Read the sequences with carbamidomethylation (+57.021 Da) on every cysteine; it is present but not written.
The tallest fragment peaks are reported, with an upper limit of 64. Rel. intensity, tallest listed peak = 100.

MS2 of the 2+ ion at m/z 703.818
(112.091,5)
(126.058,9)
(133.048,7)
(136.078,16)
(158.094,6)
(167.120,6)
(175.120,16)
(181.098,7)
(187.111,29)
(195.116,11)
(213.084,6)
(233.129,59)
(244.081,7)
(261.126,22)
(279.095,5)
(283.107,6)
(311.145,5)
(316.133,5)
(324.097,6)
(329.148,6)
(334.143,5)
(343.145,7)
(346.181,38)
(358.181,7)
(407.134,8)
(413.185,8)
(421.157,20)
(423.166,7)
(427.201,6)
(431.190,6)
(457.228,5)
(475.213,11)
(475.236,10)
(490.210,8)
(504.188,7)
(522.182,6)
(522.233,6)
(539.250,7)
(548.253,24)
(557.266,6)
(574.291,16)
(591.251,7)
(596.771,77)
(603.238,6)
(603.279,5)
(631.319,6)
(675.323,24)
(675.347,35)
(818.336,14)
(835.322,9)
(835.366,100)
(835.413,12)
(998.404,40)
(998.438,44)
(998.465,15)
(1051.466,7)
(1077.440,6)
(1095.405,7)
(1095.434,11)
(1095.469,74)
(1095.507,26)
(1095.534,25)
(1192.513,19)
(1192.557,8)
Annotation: Imm-Y = 136.078 | y_1-NH3 = 158.094 | internal-PP-CO = 167.120 | y_1 = 175.120 | a_2 = 187.111 | internal-PP = 195.116 | internal-PY-CO = 233.129 | internal-PY = 261.126 | y_3 = 346.181 | internal-PPY = 358.181 | internal-PYC = 421.157 | y_9-H2O^2 = 539.250 | y_9^2 = 548.253 | y_5-NH3 = 557.266 | y_5 = 574.291 | y_10^2 = 596.771 | y_6 = 675.347 | y_7-NH3 = 818.336 | y_7 = 835.366 | y_8 = 998.438 | y_9 = 1095.507 | y_10 = 1192.557
Proposed sequence: DVPPYCTVEGNR
ID confidence: 99%
Elemental formula: C59H91N17O21S; Source protein: Acyl-[acyl-carrier-protein]--UDP-N-acetylglucosamine O-acyltransferase (lpxA, O25927); Position in protein: 176-187; Taxon: Helicobacter pylori; Measured neutral mass: 1405.621 Da; Stretches of unproven order: D1-V2, V8-E9, G10-N11

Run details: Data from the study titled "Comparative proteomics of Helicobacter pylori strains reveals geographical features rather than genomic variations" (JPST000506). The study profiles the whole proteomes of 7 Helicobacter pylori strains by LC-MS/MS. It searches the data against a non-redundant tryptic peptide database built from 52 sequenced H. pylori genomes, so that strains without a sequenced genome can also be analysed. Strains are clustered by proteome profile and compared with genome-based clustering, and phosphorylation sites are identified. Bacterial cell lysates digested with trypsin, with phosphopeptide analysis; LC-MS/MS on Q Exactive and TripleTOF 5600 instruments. Recorded for this sample: organism: Helicobacter pylori. The peptides come from proteins digested with trypsin.